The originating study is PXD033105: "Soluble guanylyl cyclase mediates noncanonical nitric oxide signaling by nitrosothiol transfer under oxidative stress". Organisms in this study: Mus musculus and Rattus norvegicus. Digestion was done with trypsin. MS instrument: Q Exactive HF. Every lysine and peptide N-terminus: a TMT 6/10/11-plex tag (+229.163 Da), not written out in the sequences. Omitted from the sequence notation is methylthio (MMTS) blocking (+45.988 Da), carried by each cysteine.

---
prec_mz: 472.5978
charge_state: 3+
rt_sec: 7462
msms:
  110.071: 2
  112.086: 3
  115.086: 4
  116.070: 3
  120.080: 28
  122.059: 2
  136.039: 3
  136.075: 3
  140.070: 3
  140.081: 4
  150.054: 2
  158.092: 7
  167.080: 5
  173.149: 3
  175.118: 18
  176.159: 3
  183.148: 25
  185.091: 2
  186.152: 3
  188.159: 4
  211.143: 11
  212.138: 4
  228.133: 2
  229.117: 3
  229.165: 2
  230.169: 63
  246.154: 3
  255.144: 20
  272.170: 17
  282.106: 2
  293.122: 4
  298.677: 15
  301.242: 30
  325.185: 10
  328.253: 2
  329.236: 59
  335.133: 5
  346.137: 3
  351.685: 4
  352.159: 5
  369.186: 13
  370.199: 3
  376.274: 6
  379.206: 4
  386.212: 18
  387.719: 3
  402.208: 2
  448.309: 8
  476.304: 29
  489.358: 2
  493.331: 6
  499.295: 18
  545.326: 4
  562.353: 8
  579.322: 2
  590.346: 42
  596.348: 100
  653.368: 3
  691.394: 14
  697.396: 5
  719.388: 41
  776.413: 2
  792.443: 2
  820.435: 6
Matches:
1. VFNETPINPR, probability 99%
Modifications: only the fixed ones
Calculated monoisotopic mass: 1414.7772 Da
Error: -3.9 ppm
Stretches of unproven order: none
Assigned peaks:
  112.086 Imm-R-NH3
  120.080 Imm-F
  158.092 y1-NH3
  175.118 y1
  183.148 internal-PI-CO
  211.143 internal-PI
  228.133 internal-IN
  230.169 cleaved tag
  255.144 y2-NH3
  272.170 y2
  298.677 y5 2+
  301.242 a1
  325.185 internal-PIN
  329.236 b1
  369.186 y3-NH3
  386.212 y3
  448.309 a2
  476.304 b2
  499.295 y4
  562.353 a3
  579.322 y5-NH3
  590.346 b3
  596.348 y5
  691.394 a4
  697.396 y6
  719.388 b4
  792.443 a5
  820.435 b5